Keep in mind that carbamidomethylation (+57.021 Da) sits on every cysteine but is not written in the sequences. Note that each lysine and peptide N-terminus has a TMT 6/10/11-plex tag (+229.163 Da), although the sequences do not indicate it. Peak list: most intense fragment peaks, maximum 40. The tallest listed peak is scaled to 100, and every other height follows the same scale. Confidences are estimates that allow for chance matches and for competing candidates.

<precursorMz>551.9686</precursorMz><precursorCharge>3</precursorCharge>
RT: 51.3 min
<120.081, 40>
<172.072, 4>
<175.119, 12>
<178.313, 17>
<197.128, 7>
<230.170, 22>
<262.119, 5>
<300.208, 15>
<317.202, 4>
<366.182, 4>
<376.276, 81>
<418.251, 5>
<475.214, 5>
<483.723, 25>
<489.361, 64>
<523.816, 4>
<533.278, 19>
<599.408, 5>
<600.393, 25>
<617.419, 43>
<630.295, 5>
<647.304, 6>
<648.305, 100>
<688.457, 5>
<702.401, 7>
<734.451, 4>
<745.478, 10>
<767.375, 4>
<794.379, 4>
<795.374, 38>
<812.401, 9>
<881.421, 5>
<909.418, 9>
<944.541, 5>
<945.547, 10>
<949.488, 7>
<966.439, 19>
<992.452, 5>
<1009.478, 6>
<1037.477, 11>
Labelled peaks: y1+ (376.276), y2+ (489.361), y3+ (617.419), y4+ (688.457), y5+ (745.478), b1+ (317.202), b2+ (418.251), b3+ (533.278), b4+ (648.305), b5+ (795.374), b6+ (909.418), b7+ (966.439), b8+ (1037.477), y3-H2O+ (599.408), y3-NH3+ (600.393), b4-H2O+ (630.295), a5+ (767.375), a6+ (881.421), a8+ (1009.478), internal NG (172.072), internal FN (262.119), imm(F) (120.081), cleaved tag (230.170)
Match: STDDFNGAQLK [very strong, 99%]
Modifications: only the fixed ones; Chemical formula: C66[13C]8H118N16[15N]2O24; Monoisotopic mass: 1652.8775 Da; Precursor mass error: +3.9 ppm; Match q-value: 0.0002; Observed mass: 1652.884 Da; Order not shown by the fragments: none

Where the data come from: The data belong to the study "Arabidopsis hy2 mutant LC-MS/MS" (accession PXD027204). Sample source (organism): Arabidopsis thaliana. Sample conditions: strain: Col-4; material: seedlings; genotype: wild type; medium: half-strength Murashige and Skoog, 1% sucrose, agar; fraction: 5. Enzyme used for proteolysis: trypsin. Tandem mass spectra were obtained on Orbitrap Fusion Lumos by means of HCD fragmentation.